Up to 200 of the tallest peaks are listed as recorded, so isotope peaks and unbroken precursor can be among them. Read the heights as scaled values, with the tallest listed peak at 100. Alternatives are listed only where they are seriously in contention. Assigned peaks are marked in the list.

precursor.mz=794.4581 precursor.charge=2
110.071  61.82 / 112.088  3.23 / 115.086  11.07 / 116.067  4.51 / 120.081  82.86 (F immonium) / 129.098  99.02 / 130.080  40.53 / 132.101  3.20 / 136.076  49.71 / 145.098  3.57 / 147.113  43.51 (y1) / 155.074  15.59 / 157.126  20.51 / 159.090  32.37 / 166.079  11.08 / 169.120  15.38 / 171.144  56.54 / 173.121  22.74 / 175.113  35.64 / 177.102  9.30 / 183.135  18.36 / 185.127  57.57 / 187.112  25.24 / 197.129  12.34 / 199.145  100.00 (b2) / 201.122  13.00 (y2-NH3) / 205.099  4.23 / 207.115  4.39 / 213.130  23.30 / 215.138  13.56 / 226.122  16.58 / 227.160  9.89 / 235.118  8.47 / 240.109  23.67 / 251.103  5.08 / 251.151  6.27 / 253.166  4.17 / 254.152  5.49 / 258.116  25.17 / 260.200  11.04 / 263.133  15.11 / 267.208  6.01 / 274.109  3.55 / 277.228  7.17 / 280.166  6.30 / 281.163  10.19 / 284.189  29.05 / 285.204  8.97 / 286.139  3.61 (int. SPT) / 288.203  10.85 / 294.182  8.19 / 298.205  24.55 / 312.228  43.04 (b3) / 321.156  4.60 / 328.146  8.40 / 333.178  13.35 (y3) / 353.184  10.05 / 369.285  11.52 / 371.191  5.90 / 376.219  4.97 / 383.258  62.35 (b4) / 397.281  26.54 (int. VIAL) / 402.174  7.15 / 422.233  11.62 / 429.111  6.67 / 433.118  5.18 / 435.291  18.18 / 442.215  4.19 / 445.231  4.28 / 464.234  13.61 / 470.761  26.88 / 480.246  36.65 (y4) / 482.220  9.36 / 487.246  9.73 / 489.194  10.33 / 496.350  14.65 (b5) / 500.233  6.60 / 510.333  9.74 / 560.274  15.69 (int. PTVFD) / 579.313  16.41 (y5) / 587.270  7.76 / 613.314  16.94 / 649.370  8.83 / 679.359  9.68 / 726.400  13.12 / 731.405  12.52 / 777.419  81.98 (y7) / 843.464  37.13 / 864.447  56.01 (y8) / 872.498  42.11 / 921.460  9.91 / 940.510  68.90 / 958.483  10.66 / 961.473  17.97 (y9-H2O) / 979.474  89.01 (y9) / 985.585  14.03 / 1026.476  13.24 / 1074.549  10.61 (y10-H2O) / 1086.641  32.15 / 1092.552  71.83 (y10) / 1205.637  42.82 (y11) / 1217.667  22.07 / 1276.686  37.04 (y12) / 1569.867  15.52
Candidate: VVIALLDSPTVFDAK, 0.99
Molecular formula: C74H122N16O22
Calculated mass: 1586.8920 Da
Precursor error: +6.1 ppm
Intensity explained: 38%
Cleavages seen: 11 of 14
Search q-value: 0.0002
Protein: Annexin (ANXA13, A0AAD8CVQ0)
Residues: 79-93
Neutral mass: 1586.902 Da
Order taken from the database: P9-T10, D13-A14

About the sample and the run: The analysed material came from Acipenser baerii. Sample details: material: seminal plasma; treatment: LH-RH injection. Enzyme: trypsin. The mass spectrometer used for acquisition was Orbitrap Exploris 480.